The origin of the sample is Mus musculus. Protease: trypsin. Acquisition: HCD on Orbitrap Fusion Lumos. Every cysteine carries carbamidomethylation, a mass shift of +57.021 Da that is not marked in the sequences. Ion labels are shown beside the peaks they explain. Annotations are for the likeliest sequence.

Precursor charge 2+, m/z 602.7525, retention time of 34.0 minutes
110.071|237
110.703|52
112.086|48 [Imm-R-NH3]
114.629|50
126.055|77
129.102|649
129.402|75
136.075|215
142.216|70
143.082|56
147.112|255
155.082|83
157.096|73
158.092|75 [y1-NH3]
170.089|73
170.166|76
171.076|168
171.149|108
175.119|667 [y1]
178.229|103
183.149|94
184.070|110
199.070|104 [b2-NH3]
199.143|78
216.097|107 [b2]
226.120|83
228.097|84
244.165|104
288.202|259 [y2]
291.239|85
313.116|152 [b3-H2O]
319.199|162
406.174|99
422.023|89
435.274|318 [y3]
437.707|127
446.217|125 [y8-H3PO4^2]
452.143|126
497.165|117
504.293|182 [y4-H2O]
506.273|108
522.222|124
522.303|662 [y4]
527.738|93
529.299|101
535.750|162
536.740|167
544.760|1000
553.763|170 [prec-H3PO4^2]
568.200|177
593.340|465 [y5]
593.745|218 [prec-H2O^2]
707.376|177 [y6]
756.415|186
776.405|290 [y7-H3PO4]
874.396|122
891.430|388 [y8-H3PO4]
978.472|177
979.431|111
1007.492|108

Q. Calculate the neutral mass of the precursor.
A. With 1.00728 as the proton mass, (m/z − 1.00728) × 2 = 1203.490 Da.

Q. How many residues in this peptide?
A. 10 residues.

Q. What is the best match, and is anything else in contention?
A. QSDS(ph)NASFLR
Chance of being right: 0.99

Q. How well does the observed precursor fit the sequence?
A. The calculated m/z is 602.7533, so the error is -1.4 ppm.

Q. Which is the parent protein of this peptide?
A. Isoform 2 of Ankyrin-2 (Ank2, Q8C8R3-2), residues 24 to 33 (not unique: other genes encoding it, 1).

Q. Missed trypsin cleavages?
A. Count: 0.

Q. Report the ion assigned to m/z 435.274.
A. m/z 435.274 is assigned as y3, that is, the last 3 residues (FLR), charge 1+.